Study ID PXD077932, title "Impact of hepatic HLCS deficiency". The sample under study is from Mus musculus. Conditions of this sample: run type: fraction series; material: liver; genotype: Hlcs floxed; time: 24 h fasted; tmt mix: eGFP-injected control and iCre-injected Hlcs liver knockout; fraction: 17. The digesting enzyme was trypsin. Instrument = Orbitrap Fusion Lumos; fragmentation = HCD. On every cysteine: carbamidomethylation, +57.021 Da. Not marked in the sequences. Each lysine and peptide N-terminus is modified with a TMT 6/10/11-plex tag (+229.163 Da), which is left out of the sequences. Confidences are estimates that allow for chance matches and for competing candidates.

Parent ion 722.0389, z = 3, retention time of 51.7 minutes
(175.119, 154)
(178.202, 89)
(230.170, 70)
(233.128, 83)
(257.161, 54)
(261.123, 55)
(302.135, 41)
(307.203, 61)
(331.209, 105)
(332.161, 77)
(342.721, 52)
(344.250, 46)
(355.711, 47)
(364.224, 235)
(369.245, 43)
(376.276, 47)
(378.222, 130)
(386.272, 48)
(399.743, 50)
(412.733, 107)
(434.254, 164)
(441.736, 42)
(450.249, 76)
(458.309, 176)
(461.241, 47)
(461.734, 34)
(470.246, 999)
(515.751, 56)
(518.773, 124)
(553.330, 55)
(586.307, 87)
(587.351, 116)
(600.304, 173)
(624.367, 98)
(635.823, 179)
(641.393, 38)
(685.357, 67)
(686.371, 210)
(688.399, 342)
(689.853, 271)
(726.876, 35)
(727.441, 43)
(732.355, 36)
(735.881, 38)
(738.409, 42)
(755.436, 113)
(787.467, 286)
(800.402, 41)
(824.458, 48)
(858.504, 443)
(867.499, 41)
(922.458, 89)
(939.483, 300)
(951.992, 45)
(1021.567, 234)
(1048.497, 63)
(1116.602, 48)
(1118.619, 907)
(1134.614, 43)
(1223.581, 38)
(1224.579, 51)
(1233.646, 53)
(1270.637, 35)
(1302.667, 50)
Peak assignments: {"175.119": "y1", "458.309": "y4", "587.351": "y5", "688.399": "y6", "787.467": "y7", "858.504": "y8", "1021.567": "y9", "1134.614": "y10", "386.272": "b1", "641.393": "b4", "755.436": "b5", "378.222": "b5^2+", "515.751": "b7^2+", "257.161": "y2-NH3", "1116.602": "y10-H2O", "553.330": "b3-NH3", "624.367": "b4-NH3", "738.409": "b5-NH3", "727.441": "a5", "302.135": "internal TEA", "230.170": "whole tag"}
Proposed sequence: RPSANCDP[+15.9949]YAVTEAIVR
Assignment confidence: 90%
Modified residues: oxidation on P8 | Monoisotopic mass: 2163.0945 Da | Neutral mass: 2163.095 Da | Residues the ladder does not order: P2-A4, C6-D7, A14-V16